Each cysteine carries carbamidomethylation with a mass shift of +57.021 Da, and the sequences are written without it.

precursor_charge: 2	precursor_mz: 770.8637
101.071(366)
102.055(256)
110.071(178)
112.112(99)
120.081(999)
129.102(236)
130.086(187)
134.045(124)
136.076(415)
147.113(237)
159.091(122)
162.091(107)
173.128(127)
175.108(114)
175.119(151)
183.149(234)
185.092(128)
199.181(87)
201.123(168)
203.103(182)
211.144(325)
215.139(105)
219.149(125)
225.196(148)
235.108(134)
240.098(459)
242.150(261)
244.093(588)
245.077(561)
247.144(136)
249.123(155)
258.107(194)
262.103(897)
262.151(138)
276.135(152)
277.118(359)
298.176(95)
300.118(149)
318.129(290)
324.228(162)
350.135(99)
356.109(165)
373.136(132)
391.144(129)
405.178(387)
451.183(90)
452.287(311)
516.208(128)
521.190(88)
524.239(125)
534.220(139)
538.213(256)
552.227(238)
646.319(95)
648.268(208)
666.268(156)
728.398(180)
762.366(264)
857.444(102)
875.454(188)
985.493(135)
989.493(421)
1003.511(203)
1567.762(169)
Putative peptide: TTDFSPILQFEQD
Probability: 99%
Chemical formula: C69H101N15O25; Calculated monoisotopic mass: 1539.7093 Da; Mass error: +2.3 ppm; Explained intensity: 76%; Cleavages seen: 9 of 12; Neutral mass: 1539.713 Da
Fragment annotation:
101.071(366) = Imm-Q
102.055(256) = Imm-E
110.071(178) = unassigned
112.112(99) = unassigned
120.081(999) = Imm-F
129.102(236) = unassigned
130.086(187) = unassigned
134.045(124) = y1
136.076(415) = unassigned
147.113(237) = unassigned
159.091(122) = unassigned
162.091(107) = unassigned
173.128(127) = unassigned
175.108(114) = a2
175.119(151) = unassigned
183.149(234) = int PI-CO
185.092(128) = b2-H2O
199.181(87) = unassigned
201.123(168) = unassigned
203.103(182) = b2
211.144(325) = int PI
215.139(105) = unassigned
219.149(125) = unassigned
225.196(148) = unassigned
235.108(134) = int FS
240.098(459) = int EQ-H2O
242.150(261) = int LQ
244.093(588) = y2-H2O
245.077(561) = y2-NH3
247.144(136) = unassigned
249.123(155) = int FE-CO
258.107(194) = int EQ
262.103(897) = y2
262.151(138) = unassigned
276.135(152) = int QF
277.118(359) = int FE
298.176(95) = int SPI
300.118(149) = b3-H2O
318.129(290) = b3
324.228(162) = int PIL
350.135(99) = int DFS
356.109(165) = unassigned
373.136(132) = y3-H2O
391.144(129) = y3
405.178(387) = int QFE
451.183(90) = int TDFS
452.287(311) = int PILQ
516.208(128) = unassigned
521.190(88) = y4-NH3
524.239(125) = unassigned
534.220(139) = b5-H2O
538.213(256) = y4
552.227(238) = b5
646.319(95) = unassigned
648.268(208) = y5-H2O
666.268(156) = y5
728.398(180) = int PILQFE
762.366(264) = b7
857.444(102) = b8-H2O
875.454(188) = b8
985.493(135) = b9-H2O
989.493(421) = y8
1003.511(203) = b9
1567.762(169) = unassigned

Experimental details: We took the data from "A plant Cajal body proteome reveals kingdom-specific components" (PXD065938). The sample is from Nicotiana benthamiana. Digest: trypsin. Note that fragments of known charge are reported as if singly charged.